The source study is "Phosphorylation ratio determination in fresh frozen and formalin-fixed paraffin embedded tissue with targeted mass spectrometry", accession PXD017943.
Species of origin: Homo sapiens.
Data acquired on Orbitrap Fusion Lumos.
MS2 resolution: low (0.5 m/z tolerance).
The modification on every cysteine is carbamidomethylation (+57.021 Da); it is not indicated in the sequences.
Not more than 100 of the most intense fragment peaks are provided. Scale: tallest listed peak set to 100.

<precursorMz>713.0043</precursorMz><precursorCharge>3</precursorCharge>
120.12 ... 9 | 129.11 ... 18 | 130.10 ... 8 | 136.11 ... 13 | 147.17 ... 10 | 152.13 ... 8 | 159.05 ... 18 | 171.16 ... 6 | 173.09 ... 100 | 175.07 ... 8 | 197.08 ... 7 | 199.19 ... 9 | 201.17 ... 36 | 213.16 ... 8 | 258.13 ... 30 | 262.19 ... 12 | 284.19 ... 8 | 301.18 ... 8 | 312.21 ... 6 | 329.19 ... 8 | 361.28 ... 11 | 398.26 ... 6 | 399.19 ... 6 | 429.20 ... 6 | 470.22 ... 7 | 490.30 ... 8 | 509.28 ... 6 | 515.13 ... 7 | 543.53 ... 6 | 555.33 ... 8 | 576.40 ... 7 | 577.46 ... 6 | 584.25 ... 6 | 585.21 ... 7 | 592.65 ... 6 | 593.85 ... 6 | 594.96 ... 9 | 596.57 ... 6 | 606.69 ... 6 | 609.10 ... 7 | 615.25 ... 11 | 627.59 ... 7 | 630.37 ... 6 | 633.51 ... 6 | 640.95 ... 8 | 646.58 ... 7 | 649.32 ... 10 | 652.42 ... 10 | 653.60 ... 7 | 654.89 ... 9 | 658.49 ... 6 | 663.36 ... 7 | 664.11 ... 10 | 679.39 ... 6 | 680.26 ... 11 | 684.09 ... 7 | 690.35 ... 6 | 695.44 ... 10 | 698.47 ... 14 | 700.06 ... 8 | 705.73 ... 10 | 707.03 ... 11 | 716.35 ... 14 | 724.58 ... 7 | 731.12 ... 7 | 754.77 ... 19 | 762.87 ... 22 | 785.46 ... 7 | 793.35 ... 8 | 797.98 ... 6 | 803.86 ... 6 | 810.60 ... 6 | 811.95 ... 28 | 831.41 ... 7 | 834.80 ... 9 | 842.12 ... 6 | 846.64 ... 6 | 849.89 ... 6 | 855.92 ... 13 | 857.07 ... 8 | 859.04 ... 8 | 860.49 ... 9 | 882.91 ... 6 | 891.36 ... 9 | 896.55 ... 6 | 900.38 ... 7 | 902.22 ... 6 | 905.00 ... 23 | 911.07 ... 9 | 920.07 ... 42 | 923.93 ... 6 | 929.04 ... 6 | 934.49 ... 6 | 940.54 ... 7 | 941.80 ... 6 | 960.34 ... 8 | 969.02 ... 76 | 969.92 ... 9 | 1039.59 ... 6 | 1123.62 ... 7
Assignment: SLGAWNLENLRS(+79.97)PEEVDK - secure
PTMs: phosphorylation on S12 | Molecular formula: C89H142N25O34P | Theoretical neutral mass: 2135.9889 Da | Precursor mass error: +1.0 ppm | Protein: Nestin (NES, P48681) | Species: Homo sapiens | Observed mass: 2135.991 Da | Order taken from the database: S1-L2, E8-L10, R11-S12, P13-E14
Annotation:
  129.11 y1-H2O+
  147.17 y1+
  159.05 W immonium
  173.09 a2+
  201.17 b2+
  258.13 b3+
  262.19 y2+
  329.19 b4+
  361.28 y3+
  490.30 y4+
  649.32 y11-H3PO4++
  698.47 y11++
  707.03 prec-H2O+++
  716.35 y6+
  754.77 y12++
  785.46 y7-H3PO4+
  811.95 y13++
  905.00 y14++
  920.07 y16-H3PO4++
  940.54 y15++
  969.02 y16++
  1039.59 y8+